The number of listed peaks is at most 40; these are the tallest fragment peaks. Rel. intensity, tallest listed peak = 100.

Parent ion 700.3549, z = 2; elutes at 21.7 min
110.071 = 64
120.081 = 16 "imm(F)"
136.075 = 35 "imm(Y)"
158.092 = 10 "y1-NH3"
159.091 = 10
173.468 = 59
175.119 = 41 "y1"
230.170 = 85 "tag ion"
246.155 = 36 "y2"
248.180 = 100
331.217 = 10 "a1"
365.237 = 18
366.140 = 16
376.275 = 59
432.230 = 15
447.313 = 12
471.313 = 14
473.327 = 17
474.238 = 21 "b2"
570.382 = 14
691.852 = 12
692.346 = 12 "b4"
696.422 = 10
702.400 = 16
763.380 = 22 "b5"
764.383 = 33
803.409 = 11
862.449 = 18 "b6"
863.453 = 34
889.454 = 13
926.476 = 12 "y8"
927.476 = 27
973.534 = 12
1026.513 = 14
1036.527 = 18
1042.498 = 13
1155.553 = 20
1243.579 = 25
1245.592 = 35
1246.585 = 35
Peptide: (+229.16)-EDAFAVYEAR 0.99
PTMs: a TMT 6/10/11-plex tag on the N-terminus
Formula: C60[13C]4H95N14[15N]O20
Calculated monoisotopic mass: 1398.6982 Da
Cleavages seen: 6 of 9
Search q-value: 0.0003

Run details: Sample source (organism): Thermochaetoides thermophila. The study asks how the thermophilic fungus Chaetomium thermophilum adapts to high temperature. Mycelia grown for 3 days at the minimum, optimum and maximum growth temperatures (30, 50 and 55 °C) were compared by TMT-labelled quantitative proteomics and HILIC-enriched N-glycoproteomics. Conditions of this sample: strain: CGMCC 3.17990; material: mycelium; medium: CCM medium; time: 3 days growth; temperature: 30, 50 and 55 °C mixed in one TMT set; fraction: 4. Digest: trypsin. Tandem mass spectra were obtained on Q Exactive Plus by means of HCD fragmentation.